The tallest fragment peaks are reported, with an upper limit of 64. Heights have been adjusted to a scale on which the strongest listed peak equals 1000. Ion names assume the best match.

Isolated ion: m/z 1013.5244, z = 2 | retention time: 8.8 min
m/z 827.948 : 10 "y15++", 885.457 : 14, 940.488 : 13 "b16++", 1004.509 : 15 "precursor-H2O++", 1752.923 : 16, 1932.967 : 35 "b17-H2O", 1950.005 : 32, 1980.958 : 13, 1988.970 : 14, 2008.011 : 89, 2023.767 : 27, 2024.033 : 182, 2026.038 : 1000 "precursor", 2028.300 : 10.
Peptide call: EKNPLPSKETIEQEKQAG
Chance of being right: 60%
Precursor neutral mass: 2025.034 Da

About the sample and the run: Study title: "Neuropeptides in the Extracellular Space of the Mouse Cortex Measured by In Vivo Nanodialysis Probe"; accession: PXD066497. Taxon: Mus musculus. The peptides went into the measurement without being digested by a protease. The measurements were made on timsTOF Pro.